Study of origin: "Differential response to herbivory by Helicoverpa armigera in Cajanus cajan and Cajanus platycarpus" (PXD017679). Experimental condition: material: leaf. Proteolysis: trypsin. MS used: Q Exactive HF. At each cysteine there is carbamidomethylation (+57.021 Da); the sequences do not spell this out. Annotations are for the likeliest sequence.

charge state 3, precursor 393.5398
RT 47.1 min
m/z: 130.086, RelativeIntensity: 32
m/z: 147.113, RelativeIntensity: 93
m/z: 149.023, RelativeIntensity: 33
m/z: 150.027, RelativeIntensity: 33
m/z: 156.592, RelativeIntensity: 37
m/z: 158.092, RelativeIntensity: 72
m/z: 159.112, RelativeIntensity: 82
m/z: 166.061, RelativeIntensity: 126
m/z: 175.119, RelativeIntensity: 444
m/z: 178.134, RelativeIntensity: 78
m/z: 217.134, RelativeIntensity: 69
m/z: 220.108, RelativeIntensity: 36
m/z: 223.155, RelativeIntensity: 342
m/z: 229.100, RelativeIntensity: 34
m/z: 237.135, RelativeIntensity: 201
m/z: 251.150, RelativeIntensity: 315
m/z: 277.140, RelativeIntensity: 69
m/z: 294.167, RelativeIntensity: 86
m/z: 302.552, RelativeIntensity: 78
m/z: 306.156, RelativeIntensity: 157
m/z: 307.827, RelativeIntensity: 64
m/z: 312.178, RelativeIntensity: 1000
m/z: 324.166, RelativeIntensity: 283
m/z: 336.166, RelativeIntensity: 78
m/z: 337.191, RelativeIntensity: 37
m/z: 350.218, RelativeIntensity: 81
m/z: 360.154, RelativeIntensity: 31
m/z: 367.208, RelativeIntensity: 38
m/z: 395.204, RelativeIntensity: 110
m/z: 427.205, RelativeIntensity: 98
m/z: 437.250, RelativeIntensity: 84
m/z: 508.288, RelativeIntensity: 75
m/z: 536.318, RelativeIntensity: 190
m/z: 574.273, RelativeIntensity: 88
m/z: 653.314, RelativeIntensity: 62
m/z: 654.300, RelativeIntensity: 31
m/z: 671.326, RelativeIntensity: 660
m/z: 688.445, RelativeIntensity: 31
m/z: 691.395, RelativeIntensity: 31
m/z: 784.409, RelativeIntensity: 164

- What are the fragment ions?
  y1 +R = 175.12; y2 +H = 312.18; y2^2 = 156.59; y3 +D = 427.21; y4 +F = 574.27; y5 +P = 671.33; y5^2 = 336.17; y6 +L = 784.41; y7^3 +H = 307.83; b4 = 395.20; b5 +L = 508.29; y1-NH3 = 158.09; y5-H2O = 653.31; y5-NH3 = 654.30; b6-H2O^2 = 294.17; a4 = 367.21; int(HL-CO) = 223.16; int(VH) = 237.14; int(HL) = 251.15; int(SVH-H2O) = 306.16; int(SVH) = 324.17; int(VHL) = 350.22; int(PFD) = 360.15; int(SVHL) = 437.25

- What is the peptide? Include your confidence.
  1. ASVHLPFDHR (high)